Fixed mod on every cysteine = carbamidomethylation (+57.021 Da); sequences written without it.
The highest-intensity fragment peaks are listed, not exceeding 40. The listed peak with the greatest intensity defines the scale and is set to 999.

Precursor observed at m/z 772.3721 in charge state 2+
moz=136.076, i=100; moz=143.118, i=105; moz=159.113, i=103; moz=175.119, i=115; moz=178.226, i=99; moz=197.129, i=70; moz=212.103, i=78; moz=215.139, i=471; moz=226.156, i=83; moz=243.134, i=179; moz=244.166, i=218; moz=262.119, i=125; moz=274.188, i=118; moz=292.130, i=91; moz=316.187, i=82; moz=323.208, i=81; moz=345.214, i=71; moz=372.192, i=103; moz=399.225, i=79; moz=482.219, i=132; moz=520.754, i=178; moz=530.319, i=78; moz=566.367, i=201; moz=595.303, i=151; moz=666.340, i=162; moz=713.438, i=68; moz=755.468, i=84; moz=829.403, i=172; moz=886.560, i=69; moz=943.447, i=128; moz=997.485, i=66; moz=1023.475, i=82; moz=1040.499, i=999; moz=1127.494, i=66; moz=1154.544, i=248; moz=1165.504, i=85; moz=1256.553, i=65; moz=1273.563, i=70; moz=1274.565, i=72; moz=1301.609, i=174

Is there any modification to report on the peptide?
Nope.

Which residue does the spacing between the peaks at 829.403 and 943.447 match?
Delta = 114.044; match: asparagine (N) (residue mass 114.043).

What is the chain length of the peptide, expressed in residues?
12 amino acid residues.

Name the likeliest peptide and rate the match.
EIFNPNYALFCR (high, 99%)

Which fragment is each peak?
  136.076 imm. Y
  175.119 y1
  212.103 int(NP)
  215.139 a2
  243.134 b2
  262.119 int(FN)
  372.192 b3-H2O
  482.219 y3
  520.754 y8^2+
  595.303 y4
  666.340 y5
  829.403 y6
  943.447 y7
  1023.475 y8-NH3
  1040.499 y8
  1154.544 y9
  1301.609 y10

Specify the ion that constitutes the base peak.
m/z 1040.499 is due to y8, that is, the last 8 residues (PNYALFCR), charge 1+.

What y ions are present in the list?
y1, y3, y4, y5, y6, y7, y8, y9 and y10.

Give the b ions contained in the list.
b2.